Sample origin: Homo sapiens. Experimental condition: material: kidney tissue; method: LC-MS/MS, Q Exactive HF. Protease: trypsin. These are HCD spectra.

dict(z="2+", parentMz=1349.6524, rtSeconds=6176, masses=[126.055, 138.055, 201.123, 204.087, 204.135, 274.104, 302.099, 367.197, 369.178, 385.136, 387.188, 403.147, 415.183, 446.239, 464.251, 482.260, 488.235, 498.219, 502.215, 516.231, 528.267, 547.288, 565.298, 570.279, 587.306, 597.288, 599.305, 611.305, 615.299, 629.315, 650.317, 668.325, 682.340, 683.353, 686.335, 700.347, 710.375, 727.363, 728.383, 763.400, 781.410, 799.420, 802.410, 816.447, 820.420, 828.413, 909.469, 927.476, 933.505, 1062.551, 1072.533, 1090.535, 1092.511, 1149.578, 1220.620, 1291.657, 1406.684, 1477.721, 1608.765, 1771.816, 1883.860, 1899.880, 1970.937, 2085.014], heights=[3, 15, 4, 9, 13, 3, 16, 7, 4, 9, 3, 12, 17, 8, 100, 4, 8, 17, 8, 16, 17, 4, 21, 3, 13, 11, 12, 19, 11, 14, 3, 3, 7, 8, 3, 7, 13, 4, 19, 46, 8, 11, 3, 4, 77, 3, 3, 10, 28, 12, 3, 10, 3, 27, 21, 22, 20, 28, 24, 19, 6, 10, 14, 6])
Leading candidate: VTN[Deamidated]GELLAQYMADAASELGPTTPYGK - very high
Modifications: deamidation on N3
Calculated mass: 2697.2844 Da
Precursor error: +2.2 ppm
Bond coverage: 20 of 25
Protein: Endophilin-B2 (SH3GLB2, Q9NR46)
Location: 88-113
Taxon: Homo sapiens
Precursor neutral mass: 2697.290 Da
Fragment matches: 464.251 = y4, 820.420 = y8, 763.400 = y7, 1477.721 = y15, 933.505 = y9, 1149.578 = y11, 1608.765 = y16, 1291.657 = y13, 565.298 = y5, 1220.620 = y12, 1406.684 = y14, 728.383 = b7, 1771.816 = y17, 415.183 = internal-N[Deamidated]GEL, 302.099 = internal-N[Deamidated]GE, 710.375 = b7-H2O, 204.135 = y2, 587.306 = a6, 403.147 = internal-TN[Deamidated]GE, 1062.551 = y10, 799.420 = b8, 615.299 = b6, 597.288 = b6-H2O, 927.476 = b9, 1090.535 = b10, 1899.880 = y18, 502.215 = b5, 446.239 = y4-H2O, 781.410 = b8-H2O, 367.197 = y3, 201.123 = b2, 547.288 = y5-H2O, 802.410 = y8-H2O, 274.104 = internal-TN[Deamidated]G, 387.188 = internal-SELG, 1072.533 = b10-H2O, 909.469 = b9-H2O